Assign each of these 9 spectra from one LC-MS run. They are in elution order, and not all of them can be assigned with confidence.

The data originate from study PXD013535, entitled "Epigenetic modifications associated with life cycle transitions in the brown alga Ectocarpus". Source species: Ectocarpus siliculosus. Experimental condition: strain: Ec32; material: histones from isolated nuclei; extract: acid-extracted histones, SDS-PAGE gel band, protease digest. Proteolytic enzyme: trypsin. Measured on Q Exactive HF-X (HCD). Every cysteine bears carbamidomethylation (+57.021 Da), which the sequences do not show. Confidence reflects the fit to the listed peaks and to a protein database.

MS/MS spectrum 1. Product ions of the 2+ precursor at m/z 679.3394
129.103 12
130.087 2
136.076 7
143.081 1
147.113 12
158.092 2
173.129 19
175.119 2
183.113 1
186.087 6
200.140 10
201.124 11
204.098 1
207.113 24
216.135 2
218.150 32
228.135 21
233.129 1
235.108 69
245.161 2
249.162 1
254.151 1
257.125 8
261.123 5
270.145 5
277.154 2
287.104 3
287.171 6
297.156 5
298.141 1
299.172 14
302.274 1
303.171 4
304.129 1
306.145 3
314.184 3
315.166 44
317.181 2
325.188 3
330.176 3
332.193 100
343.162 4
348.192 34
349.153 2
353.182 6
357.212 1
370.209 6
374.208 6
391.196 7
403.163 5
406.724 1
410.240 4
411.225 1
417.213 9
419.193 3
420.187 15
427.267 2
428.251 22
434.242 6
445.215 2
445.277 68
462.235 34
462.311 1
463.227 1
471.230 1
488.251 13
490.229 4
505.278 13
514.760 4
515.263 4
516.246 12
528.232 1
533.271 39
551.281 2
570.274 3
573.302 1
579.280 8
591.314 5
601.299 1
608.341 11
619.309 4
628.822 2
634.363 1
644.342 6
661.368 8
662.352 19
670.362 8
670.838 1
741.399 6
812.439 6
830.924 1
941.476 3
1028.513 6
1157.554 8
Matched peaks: {"y(1)-NH3+": 158.092, "a(2)+": 173.129, "y(1)+": 175.119, "b(2)-H2O+": 183.113, "b(2)+": 201.124, "y(8)++": 406.724, "y(9)-H2O++": 462.235, "y(10)++": 514.760, "y(10)++ iso1": 515.263, "b(5)-H2O+": 528.232, "y(11)-H2O++": 570.274, "y(11)++": 579.280, "y(12)++": 628.822, "y(6)+": 670.362, "y(7)+": 741.399, "y(8)+": 812.439, "y(9)+": 941.476, "y(10)+": 1028.513, "y(11)+": 1157.554}
Top hit: TVESEAAHGTVTR, 90%
Modifications: none
Molecular formula: C55H92N18O22
Calculated mass: 1356.6634 Da
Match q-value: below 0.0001
Observed mass: 1356.664 Da
Order not shown by the fragments: H8-T12

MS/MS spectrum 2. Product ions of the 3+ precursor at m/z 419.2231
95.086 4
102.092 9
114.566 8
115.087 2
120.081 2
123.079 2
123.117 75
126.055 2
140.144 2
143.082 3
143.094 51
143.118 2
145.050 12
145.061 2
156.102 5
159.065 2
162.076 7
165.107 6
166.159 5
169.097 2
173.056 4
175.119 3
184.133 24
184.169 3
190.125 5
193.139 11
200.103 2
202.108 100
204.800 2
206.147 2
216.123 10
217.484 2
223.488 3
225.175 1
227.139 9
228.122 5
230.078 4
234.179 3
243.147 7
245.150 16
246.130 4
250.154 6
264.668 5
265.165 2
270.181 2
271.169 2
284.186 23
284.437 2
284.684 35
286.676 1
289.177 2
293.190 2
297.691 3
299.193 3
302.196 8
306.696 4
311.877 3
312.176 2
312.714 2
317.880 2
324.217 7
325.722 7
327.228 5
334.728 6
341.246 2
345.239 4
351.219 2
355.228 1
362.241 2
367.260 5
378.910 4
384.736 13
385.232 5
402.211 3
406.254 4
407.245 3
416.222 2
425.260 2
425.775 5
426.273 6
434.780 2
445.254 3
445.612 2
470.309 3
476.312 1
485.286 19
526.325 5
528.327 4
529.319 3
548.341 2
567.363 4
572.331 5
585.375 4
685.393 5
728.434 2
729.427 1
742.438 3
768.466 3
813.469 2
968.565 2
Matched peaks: {"immonium F": 120.081, "a(2)+": 145.061, "b(2)+": 173.056, "y(1)+": 175.119, "b(3)+": 230.078, "y(2)+": 312.176, "y(7)++": 407.245, "y(3)+": 425.260, "y(4)+": 572.331, "y(6)+": 742.438, "y(7)+": 813.469}
Top hit: DGGAAAAGIFLHR, 90%
Modifications: none
Molecular formula: C55H86N18O16
Calculated mass: 1254.6469 Da
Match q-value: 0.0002
Observed mass: 1254.647 Da
Order not shown by the fragments: D1-G2, G8-I9

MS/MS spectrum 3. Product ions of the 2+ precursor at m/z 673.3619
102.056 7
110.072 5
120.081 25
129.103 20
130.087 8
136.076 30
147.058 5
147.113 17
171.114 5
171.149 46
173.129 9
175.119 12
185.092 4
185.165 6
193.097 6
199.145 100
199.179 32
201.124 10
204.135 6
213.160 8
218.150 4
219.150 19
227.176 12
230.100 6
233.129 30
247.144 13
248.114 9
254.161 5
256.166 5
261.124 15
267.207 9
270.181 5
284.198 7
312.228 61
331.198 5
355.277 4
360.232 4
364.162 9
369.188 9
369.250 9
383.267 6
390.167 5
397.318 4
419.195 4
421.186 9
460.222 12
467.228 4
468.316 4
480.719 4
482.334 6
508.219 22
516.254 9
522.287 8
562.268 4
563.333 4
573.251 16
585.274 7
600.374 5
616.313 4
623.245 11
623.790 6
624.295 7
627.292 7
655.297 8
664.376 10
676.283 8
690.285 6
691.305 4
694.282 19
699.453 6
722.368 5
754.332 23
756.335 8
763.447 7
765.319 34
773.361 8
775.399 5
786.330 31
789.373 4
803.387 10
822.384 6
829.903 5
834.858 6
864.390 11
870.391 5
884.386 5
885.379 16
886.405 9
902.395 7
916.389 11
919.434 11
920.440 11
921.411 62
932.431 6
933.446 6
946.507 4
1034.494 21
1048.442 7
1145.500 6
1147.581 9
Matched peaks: {"y(1)-H2O+": 129.103, "y(1)-NH3+": 130.087, "y(1)+": 147.113, "a(2)+": 171.149, "b(2)+": 199.145, "y(2)+": 204.135, "internal-IGV": 270.181, "internal-LIG": 284.198, "b(3)+": 312.228, "y(3)+": 364.162, "internal-VLIG": 383.267, "y(4)+": 421.186, "b(5)+": 482.334, "y(5)+": 508.219, "y(6)+": 623.245, "y(7)+": 694.282, "y(8)+": 765.319, "y(9)+": 864.390, "y(10)+": 921.411, "y(11)+": 1034.494, "y(12)+": 1147.581}
Top hit: VVLIGVAADSGCGK, 99%
Modifications: only the fixed ones
Molecular formula: C57H100N16O19S
Calculated mass: 1344.7071 Da
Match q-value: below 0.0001
Observed mass: 1344.709 Da
Order not shown by the fragments: none

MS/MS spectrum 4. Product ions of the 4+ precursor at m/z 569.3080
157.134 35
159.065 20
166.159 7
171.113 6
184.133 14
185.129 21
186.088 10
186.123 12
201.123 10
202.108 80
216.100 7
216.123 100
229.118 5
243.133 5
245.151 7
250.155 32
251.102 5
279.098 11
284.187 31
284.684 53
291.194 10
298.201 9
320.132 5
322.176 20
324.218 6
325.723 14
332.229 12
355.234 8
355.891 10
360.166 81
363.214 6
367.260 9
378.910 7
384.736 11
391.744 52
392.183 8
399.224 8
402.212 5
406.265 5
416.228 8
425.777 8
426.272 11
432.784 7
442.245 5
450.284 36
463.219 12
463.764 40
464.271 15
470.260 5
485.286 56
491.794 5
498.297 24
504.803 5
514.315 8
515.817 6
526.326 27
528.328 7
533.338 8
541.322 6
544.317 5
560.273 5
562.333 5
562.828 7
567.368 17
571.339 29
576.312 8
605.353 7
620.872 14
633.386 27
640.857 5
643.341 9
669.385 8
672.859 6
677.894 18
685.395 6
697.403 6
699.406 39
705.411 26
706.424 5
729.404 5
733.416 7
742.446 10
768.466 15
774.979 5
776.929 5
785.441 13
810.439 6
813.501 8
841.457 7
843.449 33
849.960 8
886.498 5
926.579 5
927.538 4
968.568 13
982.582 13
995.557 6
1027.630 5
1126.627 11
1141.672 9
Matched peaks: {"a(2)+": 157.134, "b(2)+": 185.129, "y(3)+": 332.229, "b(4)+": 463.219, "y(9)++": 514.315, "y(10)-H2O++": 562.333, "y(10)-NH3++": 562.828, "y(10)++": 571.339, "y(11)++": 620.872, "y(12)-NH3++": 669.385, "y(12)++": 677.894, "y(13)-NH3++": 733.416, "y(14)-NH3++": 776.929, "y(14)++": 785.441, "y(7)+": 813.501, "y(15)++": 849.960, "y(8)+": 926.579, "y(9)+": 1027.630, "y(10)+": 1141.672}
Top hit: ALYDIESQNVNTLIRPDGKK, 99%
Modifications: none
Molecular formula: C99H164N28O33
Calculated mass: 2273.2016 Da
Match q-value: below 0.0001
Observed mass: 2273.203 Da
Order not shown by the fragments: A1-L2, Y3-D4, S7-Q8, I14-D17, G18-K20

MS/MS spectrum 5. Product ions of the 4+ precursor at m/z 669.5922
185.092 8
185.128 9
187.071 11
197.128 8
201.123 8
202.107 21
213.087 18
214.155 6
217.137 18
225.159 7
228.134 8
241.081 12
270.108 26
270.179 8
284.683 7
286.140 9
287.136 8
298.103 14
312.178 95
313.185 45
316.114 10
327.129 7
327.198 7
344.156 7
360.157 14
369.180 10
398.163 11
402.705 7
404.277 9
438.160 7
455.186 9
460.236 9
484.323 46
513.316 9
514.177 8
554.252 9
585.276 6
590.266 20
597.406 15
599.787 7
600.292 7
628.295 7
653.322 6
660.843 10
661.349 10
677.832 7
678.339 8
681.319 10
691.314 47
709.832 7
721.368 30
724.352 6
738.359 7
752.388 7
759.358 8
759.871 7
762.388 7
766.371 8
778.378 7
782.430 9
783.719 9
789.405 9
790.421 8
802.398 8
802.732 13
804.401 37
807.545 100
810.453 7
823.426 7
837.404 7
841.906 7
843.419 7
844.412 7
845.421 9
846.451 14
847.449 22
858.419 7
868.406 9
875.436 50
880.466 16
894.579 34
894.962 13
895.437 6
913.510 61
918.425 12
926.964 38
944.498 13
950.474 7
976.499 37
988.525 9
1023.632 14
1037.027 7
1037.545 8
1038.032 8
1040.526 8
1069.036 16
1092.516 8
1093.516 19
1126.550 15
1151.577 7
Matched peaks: {"internal-GPD": 270.108, "b(3)+": 270.179, "y(2)+": 312.178, "internal-GPDG": 327.129, "b(4)+": 327.198, "internal-PDGQ": 398.163, "y(6)++": 402.705, "y(4)+": 590.266, "y(5)+": 691.314, "b(8)+": 724.352, "y(20)+++": 783.719, "y(21)+++": 802.732, "y(6)+": 804.401, "b(9)+": 823.426, "y(13)++": 841.906, "b(16)++": 844.412, "y(7)-NH3+": 858.419, "y(7)+": 875.436, "y(15)-CH4SO++": 894.962, "y(15)++": 926.964, "y(16)-CH4SO++": 944.498, "y(16)++": 976.499, "y(8)+": 988.525, "y(17)++": 1040.526, "y(18)++": 1069.036, "y(19)++": 1126.550, "y(9)+": 1151.577}
Top hit: AVVGPDGQVVARPMM(ox)YLALTYDHR, 60%; or AVVGPDGQVVARPM(ox)MYLALTYDHR, 40%
Too few site-determining ions to place the modification firmly.
Observed mass: 2674.340 Da
Likely also present: EGEESPILPVLR, charge 2, m/z 669.87; its peaks: b(2)+ 187.071, b(3)+ 316.114, y(4)+ 484.323, y(5)+ 597.406, y(7)+ 807.545, y(8)+ 894.579

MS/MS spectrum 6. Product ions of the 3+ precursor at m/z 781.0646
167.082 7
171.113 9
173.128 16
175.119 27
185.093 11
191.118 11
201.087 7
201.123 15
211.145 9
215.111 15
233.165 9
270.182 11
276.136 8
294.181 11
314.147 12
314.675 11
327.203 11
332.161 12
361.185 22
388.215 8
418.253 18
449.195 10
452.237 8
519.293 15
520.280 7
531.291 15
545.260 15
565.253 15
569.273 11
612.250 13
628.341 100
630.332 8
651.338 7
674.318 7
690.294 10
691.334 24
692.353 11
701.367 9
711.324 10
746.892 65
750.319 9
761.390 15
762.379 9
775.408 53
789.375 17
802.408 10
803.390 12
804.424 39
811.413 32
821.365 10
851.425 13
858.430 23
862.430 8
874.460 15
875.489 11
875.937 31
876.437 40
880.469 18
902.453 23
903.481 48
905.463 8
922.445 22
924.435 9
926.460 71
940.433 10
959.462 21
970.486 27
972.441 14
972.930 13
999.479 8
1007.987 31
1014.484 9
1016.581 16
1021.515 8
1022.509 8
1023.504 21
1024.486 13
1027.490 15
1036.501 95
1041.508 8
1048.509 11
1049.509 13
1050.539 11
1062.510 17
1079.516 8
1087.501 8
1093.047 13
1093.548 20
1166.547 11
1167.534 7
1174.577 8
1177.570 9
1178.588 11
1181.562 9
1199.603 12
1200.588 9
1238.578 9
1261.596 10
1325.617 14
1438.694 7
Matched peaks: {"y(1)+": 175.119, "y(6)++": 314.675, "internal-NIV": 327.203, "y(3)+": 361.185, "y(7)++": 388.215, "b(4)+": 520.280, "y(5)+": 531.291, "y(6)+": 628.341, "b(13)-NH3++": 651.338, "b(6)-NH3+": 674.318, "b(6)+": 691.334, "b(14)-H2O++": 701.367, "y(7)+": 775.408, "b(7)+": 804.424, "y(18)-H2O++": 902.453, "b(8)+": 903.481, "y(8)+": 922.445, "b(9)+": 1016.581, "y(9)+": 1023.504, "y(11)+": 1181.562, "y(12)+": 1238.578, "y(13)+": 1325.617, "y(14)+": 1438.694}
Top hit: KDLYGNIVLSGGTTM(ox)FPGIGER, 99%
Modifications: oxidation on M15
Molecular formula: C103H165N27O33S
Calculated mass: 2340.1784 Da
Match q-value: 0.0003
Observed mass: 2340.172 Da
Order not shown by the fragments: K1-Y4, G5-N6, G12-T13, G18-I19, G20-E21

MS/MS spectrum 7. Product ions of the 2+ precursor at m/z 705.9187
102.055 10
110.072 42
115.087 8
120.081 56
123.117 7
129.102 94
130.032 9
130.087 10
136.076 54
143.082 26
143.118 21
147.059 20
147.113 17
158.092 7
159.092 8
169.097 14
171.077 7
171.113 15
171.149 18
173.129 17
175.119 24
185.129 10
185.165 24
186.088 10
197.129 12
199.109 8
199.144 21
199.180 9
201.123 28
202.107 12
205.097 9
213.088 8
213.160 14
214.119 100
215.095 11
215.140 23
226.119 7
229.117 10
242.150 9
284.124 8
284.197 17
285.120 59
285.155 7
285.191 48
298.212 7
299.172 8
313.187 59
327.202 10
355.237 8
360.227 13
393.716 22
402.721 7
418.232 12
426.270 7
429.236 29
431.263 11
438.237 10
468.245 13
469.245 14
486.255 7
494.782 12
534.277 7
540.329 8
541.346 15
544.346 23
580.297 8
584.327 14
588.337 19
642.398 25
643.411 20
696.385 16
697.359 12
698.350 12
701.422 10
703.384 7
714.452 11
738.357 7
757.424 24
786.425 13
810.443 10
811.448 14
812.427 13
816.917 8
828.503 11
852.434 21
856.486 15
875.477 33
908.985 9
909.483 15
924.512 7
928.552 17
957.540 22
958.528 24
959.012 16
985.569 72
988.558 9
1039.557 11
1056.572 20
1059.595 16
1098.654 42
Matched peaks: {"immonium E": 102.055, "a(2)+": 115.087, "y(1)-H2O+": 129.102, "y(1)-NH3+": 130.087, "b(2)+": 143.082, "y(1)+": 147.113, "y(2)-NH3+": 201.123, "b(3)+": 214.119, "internal-AAV": 242.150, "internal-AVI": 284.197, "internal-IGGG": 285.155, "a(4)+": 285.191, "b(4)+": 313.187, "internal-VIGG": 327.202, "internal-AAVI": 355.237, "y(4)+": 418.232, "b(5)+": 426.270, "y(6)+": 588.337, "y(7)+": 701.422, "y(10)+": 928.552, "y(11)+": 985.569, "y(12)+": 1098.654}
Top hit: AAAVIGGGLLGLEAAK, 99%
Modifications: none
Molecular formula: C63H111N17O19
Calculated mass: 1409.8242 Da
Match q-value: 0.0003
Observed mass: 1409.823 Da
Order not shown by the fragments: G7-L9, G11-L12, E13-A15
Likely also present: RALAAGYTALAVTVDTPVLGR, charge 3, m/z 705.74; its peaks: y(1)+ 175.119, b(6)+ 540.329, y(5)+ 541.346, y(6)+ 642.398, y(7)+ 757.424, y(8)+ 856.486, b(9)+ 875.477, y(9)+ 957.540, b(10)+ 988.558, b(11)+ 1059.595

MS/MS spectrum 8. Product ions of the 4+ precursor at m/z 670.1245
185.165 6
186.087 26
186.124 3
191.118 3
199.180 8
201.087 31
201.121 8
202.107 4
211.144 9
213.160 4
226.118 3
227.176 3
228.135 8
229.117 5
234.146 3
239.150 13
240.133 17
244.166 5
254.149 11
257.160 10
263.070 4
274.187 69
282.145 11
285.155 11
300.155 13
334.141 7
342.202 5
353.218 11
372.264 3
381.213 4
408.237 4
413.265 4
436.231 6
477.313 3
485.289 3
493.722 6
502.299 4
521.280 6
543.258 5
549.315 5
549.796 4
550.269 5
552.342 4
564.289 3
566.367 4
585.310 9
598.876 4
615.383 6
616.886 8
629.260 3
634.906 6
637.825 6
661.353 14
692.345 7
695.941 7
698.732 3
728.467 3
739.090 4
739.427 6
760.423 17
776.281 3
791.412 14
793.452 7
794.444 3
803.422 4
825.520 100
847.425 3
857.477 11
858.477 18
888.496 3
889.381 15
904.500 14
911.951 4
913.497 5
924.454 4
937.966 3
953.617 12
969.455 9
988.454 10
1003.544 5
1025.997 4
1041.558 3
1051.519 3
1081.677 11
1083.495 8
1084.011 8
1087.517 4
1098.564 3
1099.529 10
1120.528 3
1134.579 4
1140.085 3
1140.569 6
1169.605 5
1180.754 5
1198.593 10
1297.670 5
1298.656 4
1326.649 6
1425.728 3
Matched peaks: {"b(2)+": 201.087, "y(2)-NH3+": 257.160, "y(2)+": 274.187, "b(3)-H2O+": 282.145, "b(3)+": 300.155, "internal-IID": 342.202, "b(4)-H2O+": 381.213, "y(7)++": 413.265, "y(8)++": 477.313, "y(4)+": 502.299, "internal-PIIID": 552.342, "internal-PIVQK": 566.367, "y(5)+": 615.383, "y(12)++": 695.941, "y(6)+": 728.467, "y(20)+++": 760.423, "y(21)+++": 793.452, "y(7)+": 825.520, "y(8)+": 953.617, "y(9)+": 1081.677, "y(10)+": 1180.754}
Top hit: EAVVGEGTHFM(ox)IPIVQKPIIIDVR, 99%
Modifications: oxidation on M11
Molecular formula: C122H201N31O34S
Calculated mass: 2676.4673 Da
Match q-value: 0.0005
Observed mass: 2676.469 Da
Order not shown by the fragments: E1-A2, G5-I12, P13-I14, I21-D22, V23-R24

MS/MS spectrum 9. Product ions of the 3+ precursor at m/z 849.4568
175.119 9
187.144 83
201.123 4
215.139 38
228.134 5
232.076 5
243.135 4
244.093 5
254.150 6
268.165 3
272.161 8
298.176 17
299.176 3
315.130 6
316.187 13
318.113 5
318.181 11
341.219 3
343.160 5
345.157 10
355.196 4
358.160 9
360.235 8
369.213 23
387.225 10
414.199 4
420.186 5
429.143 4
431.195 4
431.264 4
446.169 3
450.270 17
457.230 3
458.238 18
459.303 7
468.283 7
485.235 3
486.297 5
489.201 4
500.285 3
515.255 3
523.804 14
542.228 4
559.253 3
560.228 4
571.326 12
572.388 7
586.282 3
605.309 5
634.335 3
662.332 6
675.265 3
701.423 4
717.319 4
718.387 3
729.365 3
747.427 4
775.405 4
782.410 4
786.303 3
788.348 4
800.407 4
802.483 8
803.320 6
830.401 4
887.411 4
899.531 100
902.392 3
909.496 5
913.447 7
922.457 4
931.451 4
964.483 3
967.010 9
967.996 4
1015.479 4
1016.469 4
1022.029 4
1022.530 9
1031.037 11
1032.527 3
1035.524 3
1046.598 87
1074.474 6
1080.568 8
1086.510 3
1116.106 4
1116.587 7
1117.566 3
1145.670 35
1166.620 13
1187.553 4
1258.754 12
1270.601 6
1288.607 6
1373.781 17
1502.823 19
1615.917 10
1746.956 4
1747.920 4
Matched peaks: {"y(1)+": 175.119, "a(2)+": 187.144, "b(2)+": 215.139, "internal-VQ": 228.134, "internal-LE": 243.135, "internal-QD": 244.093, "internal-TAV-H2O": 254.150, "internal-TAV": 272.161, "b(3)-H2O+": 298.176, "internal-QDA": 315.130, "b(3)+": 316.187, "internal-DAM": 318.113, "internal-VQD": 343.160, "internal-LED": 358.160, "y(3)+": 360.235, "b(4)-H2O+": 369.213, "b(4)+": 387.225, "internal-AVQD": 414.199, "internal-DAML": 431.195, "internal-QDAM": 446.169, "y(8)++": 450.270, "internal-EDLV": 457.230, "y(4)+": 459.303, "b(5)-H2O+": 468.283, "b(5)+": 486.297, "internal-MLED": 489.201, "y(9)++": 523.804, "y(5)+": 572.388, "y(6)+": 701.423, "b(8)-H2O+": 782.410, "b(8)+": 800.407, "y(7)+": 802.483, "y(8)+": 899.531, "y(16)++": 909.496, "b(9)-H2O+": 913.447, "b(9)+": 931.451, "y(17)++": 967.010, "y(18)-H2O++": 1022.029, "y(18)-NH3++": 1022.530, "y(18)++": 1031.037, "y(9)+": 1046.598, "y(19)++": 1080.568, "y(10)+": 1145.670, "y(21)++": 1166.620, "y(11)+": 1258.754, "b(12)-H2O+": 1270.601, "b(12)+": 1288.607, "y(12)+": 1373.781, "y(13)+": 1502.823, "y(14)+": 1615.917, "y(15)+": 1746.956}
Top hit: TLTAVQDAMLEDLVFPTEIVGKR, 99%
Modifications: none
Molecular formula: C113H188N28O36S
Calculated mass: 2545.3462 Da
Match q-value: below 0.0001
Observed mass: 2545.349 Da
Order not shown by the fragments: T1-L2, G21-K22